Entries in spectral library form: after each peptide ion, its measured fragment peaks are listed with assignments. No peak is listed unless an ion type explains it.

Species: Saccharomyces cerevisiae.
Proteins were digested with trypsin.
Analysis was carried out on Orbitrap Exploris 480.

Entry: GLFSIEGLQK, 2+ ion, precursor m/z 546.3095
101.071 29 <imm. Q>
120.081 999 <imm. F>
129.102 47 <y1-18>
130.086 33 <y1-17>
143.118 569 <a2>
147.113 47 <y1>
171.113 176 <b2>
173.128 29 <internal SI-28>
201.124 23 <internal SI>
207.113 82 <internal FS-28>
217.097 24 <internal FS-18>
235.108 89 <internal FS>
257.161 70 <y2-18>
258.145 115 <y2-17>
275.172 105 <y2>
299.170 24 <internal GLQ>
300.155 38 <internal IEG>
318.182 45 <b3>
388.258 36 <y3>
405.214 29 <b4>
445.277 206 <y4>
452.252 25 <y8-18^2+>
556.311 57 <y5-18>
574.319 283 <y5>
687.404 266 <y6>
756.425 35 <y7-18>
757.405 33 <y7-17>
774.435 581 <y7>
903.501 39 <y8-18>
904.479 22 <y8-17>
921.503 258 <y8>
Posterior probability: 99%

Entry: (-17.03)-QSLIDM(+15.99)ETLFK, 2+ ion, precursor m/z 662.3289
102.055 190 <imm. E>
120.080 189 <imm. F>
129.102 309 <y1-18>
130.087 144 <y1-17>
147.113 428 <y1>
229.120 69 <internal ID>
263.069 91 <internal DM(+15.99)>
294.145 71 <b3-18>
294.182 384 <y2>
312.154 81 <b3>
397.245 162 <a4>
407.266 138 <y3>
425.237 71 <b4>
493.159 118 <internal DM(+15.99)ET>
508.316 120 <y4>
637.353 152 <y5>
720.394 88 <y6-64>
784.392 280 <y6>
835.418 816 <y7-64>
899.419 999 <y7>
1012.502 194 <y8>
Posterior probability: 99%

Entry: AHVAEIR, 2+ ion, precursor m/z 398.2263
110.072 223 <imm. H>
175.119 166 <y1>
181.108 230 <a2>
209.104 734 <b2>
209.141 106 <internal HV-28>
237.136 81 <internal HV>
288.203 334 <y2>
308.171 94 <b3>
362.708 194 <y6^2+>
488.285 468 <y4>
587.353 999 <y5>
Posterior probability: 99%

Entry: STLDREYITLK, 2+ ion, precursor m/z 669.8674
129.102 559 <y1-18>
130.086 441 <y1-17>
136.076 123 <imm. Y>
147.113 890 <y1>
161.092 116 <a2>
189.087 157 <b2>
229.118 60 <internal LD>
242.186 86 <y2-18>
260.197 403 <y2>
361.245 287 <y3>
433.207 102 <b7^2+>
461.774 117 <y7^2+>
531.266 98 <b9-18^2+>
540.271 154 <b9^2+>
573.298 62 <b5>
660.862 200 <parent-18^2+>
702.339 185 <b6>
837.406 127 <a7>
865.405 626 <b7>
950.493 443 <a8>
978.489 781 <b8>
1020.532 67 <y8-17>
1051.540 275 <a9>
1061.527 659 <b9-18>
1079.536 999 <b9>
1150.656 98 <y9>
1164.627 550 <a10>
1174.602 67 <b10-18>
1192.621 503 <b10>
Posterior probability: 99%

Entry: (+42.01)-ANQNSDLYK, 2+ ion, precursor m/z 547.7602
114.055 999 <b1>
129.102 440 <y1-18>
130.086 365 <y1-17>
136.076 435 <imm. Y>
147.113 781 <y1>
228.099 253 <b2>
243.110 320 <internal NQ>
310.176 931 <y2>
317.109 194 <internal NSD>
423.263 319 <y3>
538.289 182 <y4>
625.320 572 <y5>
722.340 186 <y6-17>
739.361 775 <y6>
850.398 330 <y7-17>
867.412 162 <y7>
964.434 175 <y8-17>
Posterior probability: 99%